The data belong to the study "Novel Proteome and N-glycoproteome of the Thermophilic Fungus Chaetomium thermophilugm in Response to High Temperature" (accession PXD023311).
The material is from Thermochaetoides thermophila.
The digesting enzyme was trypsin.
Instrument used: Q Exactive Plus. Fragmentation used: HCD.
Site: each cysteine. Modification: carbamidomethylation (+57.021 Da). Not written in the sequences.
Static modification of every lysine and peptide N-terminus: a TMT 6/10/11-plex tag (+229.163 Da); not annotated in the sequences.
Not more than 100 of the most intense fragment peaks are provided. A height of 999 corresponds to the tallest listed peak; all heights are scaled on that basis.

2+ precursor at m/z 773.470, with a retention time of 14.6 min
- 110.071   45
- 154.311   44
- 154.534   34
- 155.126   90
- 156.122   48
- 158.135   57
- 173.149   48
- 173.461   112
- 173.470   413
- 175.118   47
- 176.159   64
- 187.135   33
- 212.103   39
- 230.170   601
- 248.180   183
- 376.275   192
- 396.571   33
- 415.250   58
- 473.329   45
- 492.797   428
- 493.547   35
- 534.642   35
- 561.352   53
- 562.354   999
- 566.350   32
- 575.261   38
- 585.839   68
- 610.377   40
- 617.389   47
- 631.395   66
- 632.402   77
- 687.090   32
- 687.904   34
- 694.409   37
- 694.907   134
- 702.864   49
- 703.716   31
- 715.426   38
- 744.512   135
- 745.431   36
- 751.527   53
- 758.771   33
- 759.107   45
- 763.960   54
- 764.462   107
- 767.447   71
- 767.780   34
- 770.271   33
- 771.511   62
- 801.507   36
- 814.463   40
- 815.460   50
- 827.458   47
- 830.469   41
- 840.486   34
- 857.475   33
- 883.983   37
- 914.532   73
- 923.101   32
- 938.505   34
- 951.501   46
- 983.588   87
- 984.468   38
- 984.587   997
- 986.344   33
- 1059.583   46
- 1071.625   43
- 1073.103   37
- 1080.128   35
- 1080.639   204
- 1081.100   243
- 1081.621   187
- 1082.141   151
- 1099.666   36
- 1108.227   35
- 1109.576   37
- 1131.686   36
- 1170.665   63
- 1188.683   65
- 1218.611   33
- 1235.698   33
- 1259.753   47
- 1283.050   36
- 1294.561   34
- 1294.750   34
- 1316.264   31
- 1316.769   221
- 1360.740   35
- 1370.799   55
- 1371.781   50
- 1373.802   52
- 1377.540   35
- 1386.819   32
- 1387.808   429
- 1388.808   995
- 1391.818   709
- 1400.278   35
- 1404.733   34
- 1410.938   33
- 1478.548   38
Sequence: GGAKPDWK [0.65]
Observed mass: 1544.925 Da
Fragment assignments: y2 = 562.354, b6 = 984.587, cleaved tag = 230.170, b6++ = 492.797, y1 = 376.275, parent-H2O++ = 764.462, b7++ = 585.839, b7 = 1170.665, b3 = 415.250, y7 = 1259.753, y5 = 1131.686, y5++ = 566.350